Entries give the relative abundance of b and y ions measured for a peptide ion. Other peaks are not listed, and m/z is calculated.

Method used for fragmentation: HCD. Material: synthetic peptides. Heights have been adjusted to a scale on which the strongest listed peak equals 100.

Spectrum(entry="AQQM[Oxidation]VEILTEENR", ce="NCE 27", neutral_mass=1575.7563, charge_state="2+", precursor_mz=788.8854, ms2=[(1377.668,26,"y11"),(1249.609,32,"y10"),(1159.566,1,"b10"),(1102.574,55,"y9"),(1030.524,3,"b9"),(1003.505,98,"y8"),(929.476,8,"b8"),(874.463,57,"y7"),(816.392,16,"b7"),(761.379,100,"y6"),(753.367,7,"y12^2+"),(703.308,17,"b6"),(689.338,44,"y11^2+"),(648.295,88,"y5"),(625.308,2,"y10^2+"),(574.265,25,"b5"),(547.247,32,"y4"),(475.197,39,"b4"),(418.204,22,"y3"),(328.162,33,"b3"),(289.162,17,"y2"),(200.103,49,"b2"),(175.119,6,"y1")])

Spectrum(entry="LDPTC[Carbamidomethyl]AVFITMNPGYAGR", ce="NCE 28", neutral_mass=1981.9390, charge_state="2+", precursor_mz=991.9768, ms2=[(1556.735,9,"y14"),(1396.704,18,"y13"),(1325.667,26,"y12"),(1226.599,92,"y11"),(1079.530,56,"y10"),(1017.507,14,"b9"),(966.446,100,"y9"),(904.423,26,"b8"),(877.921,30,"y16^2+"),(865.398,29,"y8"),(757.355,34,"b7"),(734.358,32,"y7"),(658.286,29,"b6"),(620.315,59,"y6"),(587.249,6,"b5"),(326.171,5,"b3"),(303.178,12,"y3"),(232.140,7,"y2"),(175.119,6,"y1")])

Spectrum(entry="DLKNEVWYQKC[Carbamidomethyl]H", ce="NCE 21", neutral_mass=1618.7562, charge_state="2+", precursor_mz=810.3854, ms2=[(1304.663,12,"b10"),(1263.557,25,"y9"),(1176.568,13,"b9"),(1149.515,11,"y8"),(1020.472,17,"y7"),(921.404,54,"y6"),(885.446,15,"b7"),(752.872,100,"y11^2+"),(735.324,38,"y5"),(732.851,24,"b11^2+"),(699.367,34,"b6"),(696.330,65,"y10^2+"),(632.282,12,"y9^2+"),(600.299,13,"b5"),(572.261,22,"y4"),(471.256,13,"b4"),(444.202,12,"y3"),(357.213,10,"b3"),(316.107,31,"y2"),(156.077,54,"y1")])

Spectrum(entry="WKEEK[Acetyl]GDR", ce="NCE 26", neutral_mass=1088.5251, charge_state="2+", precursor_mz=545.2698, ms2=[(915.421,10,"b7"),(903.453,13,"y7"),(775.358,100,"y6"),(743.372,2,"b5"),(646.315,17,"y5"),(573.267,2,"b4"),(517.273,12,"y4"),(452.230,31,"y7^2+"),(444.224,9,"b3"),(347.167,6,"y3"),(315.182,15,"b2"),(175.119,13,"y1")])

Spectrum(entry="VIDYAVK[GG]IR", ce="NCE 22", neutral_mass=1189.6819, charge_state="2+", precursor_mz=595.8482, ms2=[(1016.578,8,"b8"),(978.537,100,"y7"),(903.493,12,"b7"),(863.510,21,"y6"),(700.446,28,"y5"),(629.409,33,"y4"),(562.287,15,"b5"),(546.314,7,"y8^2+"),(530.341,22,"y3"),(508.792,6,"b8^2+"),(491.250,6,"b4"),(489.772,18,"y7^2+"),(328.187,16,"b3"),(288.203,6,"y2"),(213.160,39,"b2"),(175.119,14,"y1")])

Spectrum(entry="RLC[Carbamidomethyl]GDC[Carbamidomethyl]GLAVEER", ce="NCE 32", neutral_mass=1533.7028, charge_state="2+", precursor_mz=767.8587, ms2=[(1378.609,21,"y12"),(1360.598,31,"b12"),(1265.525,15,"y11"),(1231.556,57,"b11"),(1105.494,14,"y10"),(1102.513,16,"b10"),(1003.445,31,"b9"),(933.446,82,"y8"),(932.408,16,"b8"),(819.324,12,"b7"),(773.415,8,"y7"),(602.271,70,"b5"),(502.226,10,"b9^2+"),(304.162,100,"y2"),(175.119,72,"y1")])

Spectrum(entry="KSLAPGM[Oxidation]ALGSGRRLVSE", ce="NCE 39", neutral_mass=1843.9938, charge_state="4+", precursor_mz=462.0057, ms2=[(960.522,1,"y9"),(772.402,3,"b8"),(701.365,5,"b7"),(674.854,10,"y13^2+"),(646.343,7,"y12^2+"),(603.346,3,"y5"),(572.825,100,"y11^2+"),(554.330,61,"b6"),(537.307,60,"y10^2+"),(482.589,5,"y14^3+"),(480.765,68,"y9^2+"),(471.758,3,"b10^2+"),(452.254,4,"y8^2+"),(408.738,3,"y7^2+"),(400.255,67,"b4"),(351.186,2,"b7^2+"),(329.218,7,"b3"),(277.668,3,"b6^2+"),(249.158,2,"b5^2+"),(235.092,22,"y2"),(216.134,5,"b2"),(148.060,37,"y1")])

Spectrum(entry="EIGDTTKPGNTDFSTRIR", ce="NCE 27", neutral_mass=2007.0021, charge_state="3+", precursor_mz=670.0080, ms2=[(1229.564,5,"b12"),(883.445,89,"y16^2+"),(854.934,8,"y15^2+"),(797.421,29,"y14^2+"),(779.452,3,"y6"),(746.897,26,"y13^2+"),(696.373,24,"y12^2+"),(632.326,100,"y11^2+"),(583.799,3,"y10^2+"),(390.230,37,"y6^2+"),(243.134,8,"b2"),(175.119,5,"y1")])